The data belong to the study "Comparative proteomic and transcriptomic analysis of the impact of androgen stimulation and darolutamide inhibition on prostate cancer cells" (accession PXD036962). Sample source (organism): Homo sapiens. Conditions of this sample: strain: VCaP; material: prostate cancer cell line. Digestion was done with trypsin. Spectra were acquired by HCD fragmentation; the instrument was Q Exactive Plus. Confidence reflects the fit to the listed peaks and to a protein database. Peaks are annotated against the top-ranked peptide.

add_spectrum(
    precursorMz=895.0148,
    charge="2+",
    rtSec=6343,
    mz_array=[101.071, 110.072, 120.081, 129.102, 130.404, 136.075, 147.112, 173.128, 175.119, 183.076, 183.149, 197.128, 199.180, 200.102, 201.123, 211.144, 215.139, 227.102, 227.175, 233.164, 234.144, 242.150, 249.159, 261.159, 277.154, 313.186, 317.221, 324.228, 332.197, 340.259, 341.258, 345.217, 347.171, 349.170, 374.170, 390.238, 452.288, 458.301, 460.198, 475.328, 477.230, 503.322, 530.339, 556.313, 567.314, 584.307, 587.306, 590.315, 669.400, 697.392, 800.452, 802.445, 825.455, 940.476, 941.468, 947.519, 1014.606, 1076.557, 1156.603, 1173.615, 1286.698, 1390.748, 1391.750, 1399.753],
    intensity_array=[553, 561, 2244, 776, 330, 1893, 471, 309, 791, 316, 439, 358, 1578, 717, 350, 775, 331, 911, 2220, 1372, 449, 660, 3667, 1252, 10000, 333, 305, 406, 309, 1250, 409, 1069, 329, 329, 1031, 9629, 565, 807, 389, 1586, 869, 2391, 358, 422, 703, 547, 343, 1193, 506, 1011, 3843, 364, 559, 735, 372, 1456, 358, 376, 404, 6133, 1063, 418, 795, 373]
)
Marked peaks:
277.154 b2
390.238 b3
1173.615 y10
800.452 y7
249.159 a2
503.322 b4
120.081 imm(F)
227.175 internal LI
136.075 imm(Y)
475.328 a4
199.180 internal LI-CO
947.519 y8
340.259 internal LIL
590.315 y5
1286.698 y11
374.170 internal PEF
697.392 internal PEFPLL
227.102 internal PE
477.230 y4
129.102 y1-H2O
211.144 internal LP
567.314 internal PLLQD
242.150 internal LQ
452.288 internal PLLQ
101.071 imm(Q)
584.307 internal PEFPL
147.112 y1
234.144 y2
183.149 internal LP-CO
324.228 internal ILP
460.198 y4-NH3
1076.557 y9
587.306 y10(2+)
349.170 y3
Candidates:
1. IYLILPEFPLLQDSK (firm)
Mods: none
Theoretical neutral mass: 1788.0073 Da
Error: +4.3 ppm
Bonds covered: 12 of 14
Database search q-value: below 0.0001
Measured neutral mass: 1788.015 Da